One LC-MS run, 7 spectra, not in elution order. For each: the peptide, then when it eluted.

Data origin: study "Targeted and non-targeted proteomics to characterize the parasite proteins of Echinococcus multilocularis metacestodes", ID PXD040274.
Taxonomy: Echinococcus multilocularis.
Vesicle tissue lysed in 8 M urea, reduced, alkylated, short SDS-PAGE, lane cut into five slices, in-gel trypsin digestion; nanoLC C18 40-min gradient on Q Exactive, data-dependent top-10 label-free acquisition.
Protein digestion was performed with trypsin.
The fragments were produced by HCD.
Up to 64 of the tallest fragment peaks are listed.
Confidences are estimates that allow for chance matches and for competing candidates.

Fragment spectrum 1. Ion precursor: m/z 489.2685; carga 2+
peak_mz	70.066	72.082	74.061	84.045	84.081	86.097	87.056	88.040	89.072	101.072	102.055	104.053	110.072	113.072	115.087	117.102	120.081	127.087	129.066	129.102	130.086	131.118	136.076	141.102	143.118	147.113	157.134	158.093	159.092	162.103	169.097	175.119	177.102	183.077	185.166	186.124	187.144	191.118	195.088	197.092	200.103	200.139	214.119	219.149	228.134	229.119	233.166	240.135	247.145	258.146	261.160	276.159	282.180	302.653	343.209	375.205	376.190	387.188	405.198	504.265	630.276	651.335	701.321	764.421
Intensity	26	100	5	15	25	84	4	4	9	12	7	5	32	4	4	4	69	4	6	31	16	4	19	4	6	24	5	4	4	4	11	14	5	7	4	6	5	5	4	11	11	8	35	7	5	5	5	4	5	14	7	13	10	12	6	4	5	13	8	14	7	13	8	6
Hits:
1. VNIFVEEK (very high)
Assignments:
  72.082 immonium V
  84.045 immonium E-H2O
  84.081 immonium K-NH3
  86.097 immonium L/I
  87.056 immonium N
  102.055 immonium E
  120.081 immonium F
  129.102 y1-H2O
  130.086 y1-NH3
  147.113 y1
  186.124 a2
  197.092 b2-NH3
  200.139 int(NI-CO)
  214.119 b2
  219.149 int(FV-CO)
  228.134 int(NI)
  229.119 int(VE)
  233.166 int(IF-CO)
  247.145 int(FV)
  258.146 y2-H2O
  261.160 int(IF)
  276.159 y2
  375.205 int(NIF)
  387.188 y3-H2O
  405.198 y3
  504.265 y4
  651.335 y5
  764.421 y6
Retention time: 26.5 min

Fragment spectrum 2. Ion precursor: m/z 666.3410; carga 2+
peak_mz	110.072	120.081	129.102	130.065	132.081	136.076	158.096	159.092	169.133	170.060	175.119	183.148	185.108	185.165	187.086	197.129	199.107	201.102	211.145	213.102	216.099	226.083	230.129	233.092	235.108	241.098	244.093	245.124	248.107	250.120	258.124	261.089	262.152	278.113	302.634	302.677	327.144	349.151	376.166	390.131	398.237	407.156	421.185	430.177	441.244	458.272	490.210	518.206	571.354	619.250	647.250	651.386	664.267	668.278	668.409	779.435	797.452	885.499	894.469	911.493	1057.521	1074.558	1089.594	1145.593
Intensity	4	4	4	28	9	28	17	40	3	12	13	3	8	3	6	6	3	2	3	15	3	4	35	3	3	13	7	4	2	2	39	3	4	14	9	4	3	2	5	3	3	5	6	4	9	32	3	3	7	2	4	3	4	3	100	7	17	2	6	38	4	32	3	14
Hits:
1. WAYNEPLPVSR (very high)
Assignments:
  136.076 immonium Y
  159.092 immonium W
  169.133 int(PV-CO)
  175.119 y1
  183.148 int(PL-CO)
  197.129 int(PV)
  211.145 int(PL)
  216.099 int(NE-CO)
  226.083 int(NE-H2O)
  230.129 a2
  235.108 int(AY)
  244.093 int(NE)
  245.124 y2-NH3
  250.120 int(YN-CO)
  258.124 b2
  262.152 y2
  278.113 int(YN)
  349.151 int(AYN)
  407.156 int(YNE)
  421.185 b3
  441.244 y4-NH3
  458.272 y4
  518.206 b4-NH3
  571.354 y5
  647.250 b5-NH3
  651.386 y6-NH3
  664.267 b5
  668.409 y6
  779.435 y7-H2O
  797.452 y7
  894.469 y8-NH3
  911.493 y8
  1074.558 y9
  1145.593 y10
Retention time: 30.9 min

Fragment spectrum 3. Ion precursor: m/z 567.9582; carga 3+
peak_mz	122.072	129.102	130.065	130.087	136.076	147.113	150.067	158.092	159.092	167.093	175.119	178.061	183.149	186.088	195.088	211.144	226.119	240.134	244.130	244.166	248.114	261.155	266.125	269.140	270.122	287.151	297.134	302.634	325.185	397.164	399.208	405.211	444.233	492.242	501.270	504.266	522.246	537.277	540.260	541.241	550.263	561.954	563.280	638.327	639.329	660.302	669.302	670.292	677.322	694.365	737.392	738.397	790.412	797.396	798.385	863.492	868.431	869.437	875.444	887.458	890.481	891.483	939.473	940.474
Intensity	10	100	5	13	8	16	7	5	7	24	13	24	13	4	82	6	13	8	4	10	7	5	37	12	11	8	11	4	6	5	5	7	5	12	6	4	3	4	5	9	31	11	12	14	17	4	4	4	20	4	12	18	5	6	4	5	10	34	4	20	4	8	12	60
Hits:
1. QWKDEKPLNASGSNK (very high)
Assignments:
  129.102 y1-H2O
  130.087 y1-NH3
  147.113 y1
  159.092 immonium W
  244.130 y2-NH3
  261.155 y2
  287.151 a2
  297.134 b2-H2O
  325.185 int(PLN)
  405.211 y4
  444.233 y9++
  492.242 y5
  501.270 int(KDEK)
  504.266 b8-H2O++
  540.260 b4-H2O
  541.241 b4-NH3
  561.954 p-H2O+++
  563.280 y6
  660.302 y7-NH3
  669.302 b5-H2O
  677.322 y7
  694.365 y13++
  790.412 y8
  797.396 b6-H2O
  798.385 b6-NH3
  887.458 y9
Likely also present: GHAMVTAQYR (2+), giving y1 175.119, b2 195.088, b3 266.125, b4 397.164, y4 537.277, y5 638.327, y6 737.392, y7 868.431, y8 939.473
Retention time: 16.4 min

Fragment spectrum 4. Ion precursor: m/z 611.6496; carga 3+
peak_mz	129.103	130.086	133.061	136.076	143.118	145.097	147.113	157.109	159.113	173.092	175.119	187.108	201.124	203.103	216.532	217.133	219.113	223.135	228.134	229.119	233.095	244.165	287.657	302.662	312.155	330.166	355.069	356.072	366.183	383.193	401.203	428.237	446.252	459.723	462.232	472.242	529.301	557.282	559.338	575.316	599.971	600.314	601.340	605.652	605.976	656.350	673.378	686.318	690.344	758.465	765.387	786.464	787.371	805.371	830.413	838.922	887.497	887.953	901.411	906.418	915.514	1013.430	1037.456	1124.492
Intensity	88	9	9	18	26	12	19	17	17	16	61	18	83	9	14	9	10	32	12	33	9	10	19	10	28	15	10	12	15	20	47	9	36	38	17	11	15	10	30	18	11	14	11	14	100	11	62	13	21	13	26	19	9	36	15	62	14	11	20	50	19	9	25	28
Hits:
1. RFAAINLENTEENRR (very high)
Assignments:
  157.109 y1-H2O
  175.119 y1
  219.113 int(FA)
  223.135 y3++
  228.134 int(IN)
  287.657 y4++
  428.237 b4-H2O
  446.252 b4
  459.723 y7++
  557.282 y4-NH3
  559.338 b5
  605.652 p-H2O+++
  605.976 p-NH3+++
  656.350 b6-NH3
  673.378 b6
  686.318 y5-NH3
  758.465 a7
  765.387 y13++
  786.464 b7
  787.371 y6-NH3
  830.413 y14-NH3++
  838.922 y14++
  901.411 y7-NH3
  915.514 b8
Likely also present: VSMTDDITGER (2+), giving b2 187.108, y4 462.232, y5 575.316, y6 690.344, y7 805.371, y8 906.418, y9 1037.456, y10 1124.492
Retention time: 22.9 min

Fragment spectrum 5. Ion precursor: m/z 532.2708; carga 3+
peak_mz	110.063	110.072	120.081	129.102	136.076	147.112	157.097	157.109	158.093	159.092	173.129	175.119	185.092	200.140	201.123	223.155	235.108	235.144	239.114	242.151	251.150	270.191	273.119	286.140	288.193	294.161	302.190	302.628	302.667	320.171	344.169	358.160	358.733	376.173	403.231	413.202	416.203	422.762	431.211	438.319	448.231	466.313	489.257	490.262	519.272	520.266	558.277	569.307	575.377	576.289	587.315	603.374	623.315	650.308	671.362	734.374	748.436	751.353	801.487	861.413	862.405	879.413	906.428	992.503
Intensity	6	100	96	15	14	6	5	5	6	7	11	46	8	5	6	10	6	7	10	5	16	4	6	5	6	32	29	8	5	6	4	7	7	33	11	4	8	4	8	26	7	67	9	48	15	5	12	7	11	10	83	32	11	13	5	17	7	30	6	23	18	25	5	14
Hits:
1. THHISIGDFPSIDR (very high)
Assignments:
  110.072 immonium H
  120.081 immonium F
  157.097 int(PS-CO)
  157.109 y1-H2O
  158.093 y1-NH3
  173.129 int(IS-CO)
  175.119 y1
  185.092 int(PS)
  201.123 int(IS)
  223.155 int(HI-CO)
  239.114 b2
  251.150 int(HI)
  273.119 y2-NH3
  286.140 int(IGD)
  294.161 y5++
  358.160 b3-H2O
  376.173 b3
  403.231 y3
  413.202 int(PSID)
  416.203 y7-H2O++
  431.211 b8++
  489.257 b4
  490.262 y4
  558.277 b5-H2O
  569.307 y5-H2O
  576.289 b5
  587.315 y5
  671.362 b6-H2O
  861.413 b8
  906.428 y8
Retention time: 28.9 min

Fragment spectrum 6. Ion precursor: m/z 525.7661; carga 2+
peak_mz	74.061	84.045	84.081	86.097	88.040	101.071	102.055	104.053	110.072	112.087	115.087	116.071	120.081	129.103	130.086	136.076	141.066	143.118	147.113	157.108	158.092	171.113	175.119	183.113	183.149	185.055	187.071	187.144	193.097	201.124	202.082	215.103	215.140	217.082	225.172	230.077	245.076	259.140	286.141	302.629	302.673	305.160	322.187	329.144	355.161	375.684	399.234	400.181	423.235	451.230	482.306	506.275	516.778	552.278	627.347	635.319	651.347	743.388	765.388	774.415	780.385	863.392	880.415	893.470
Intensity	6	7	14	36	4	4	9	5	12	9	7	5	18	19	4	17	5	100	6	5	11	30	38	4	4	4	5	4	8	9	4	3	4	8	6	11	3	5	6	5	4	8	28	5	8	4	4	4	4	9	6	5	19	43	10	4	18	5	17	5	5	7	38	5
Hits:
1. AVDNVTEFR (very high)
Assignments:
  74.061 immonium T
  84.045 immonium E-H2O
  88.040 immonium D
  102.055 immonium E
  112.087 immonium R-NH3
  120.081 immonium F
  143.118 a2
  157.108 y1-H2O
  158.092 y1-NH3
  171.113 b2
  175.119 y1
  183.113 int(VT-H2O)
  201.124 int(VT)
  202.082 int(DN-CO)
  215.103 int(VD)
  230.077 int(DN)
  286.141 b3
  305.160 y2-NH3
  322.187 y2
  329.144 int(VDN)
  400.181 b4
  451.230 y3
  552.278 y4
  651.347 y5
  765.388 y6
  863.392 y7-NH3
  880.415 y7
Retention time: 22.3 min

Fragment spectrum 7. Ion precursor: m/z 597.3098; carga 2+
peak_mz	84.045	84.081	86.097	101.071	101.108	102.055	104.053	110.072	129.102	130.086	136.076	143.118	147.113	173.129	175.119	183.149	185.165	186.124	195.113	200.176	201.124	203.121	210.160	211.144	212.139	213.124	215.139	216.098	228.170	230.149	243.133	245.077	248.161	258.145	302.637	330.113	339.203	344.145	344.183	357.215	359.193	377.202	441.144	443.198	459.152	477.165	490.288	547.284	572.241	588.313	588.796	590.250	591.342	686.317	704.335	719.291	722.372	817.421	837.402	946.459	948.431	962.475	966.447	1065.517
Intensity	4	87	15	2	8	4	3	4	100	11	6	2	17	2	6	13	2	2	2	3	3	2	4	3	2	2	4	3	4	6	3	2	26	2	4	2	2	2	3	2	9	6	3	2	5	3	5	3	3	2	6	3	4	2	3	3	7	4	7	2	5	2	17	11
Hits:
1. KVEDMTLETK (very high)
Assignments:
  84.045 immonium E-H2O
  84.081 immonium K-NH3
  86.097 immonium L/I
  101.108 a1
  102.055 immonium E
  104.053 immonium M
  129.102 y1-H2O
  130.086 y1-NH3
  147.113 y1
  200.176 a2
  210.160 b2-H2O
  211.144 b2-NH3
  228.170 b2
  230.149 y2-H2O
  248.161 y2
  339.203 b3-H2O
  344.145 int(VED)
  344.183 int(TLE)
  357.215 b3
  359.193 y3-H2O
  377.202 y3
  477.165 int(EDMT)
  490.288 y4
  588.313 p-H2O++
  588.796 p-NH3++
  591.342 y5
  686.317 b6-H2O
  704.335 b6
  722.372 y6
  817.421 b7
  837.402 y7
  946.459 b8
  948.431 y8-H2O
  966.447 y8
  1065.517 y9
Retention time: 18.0 min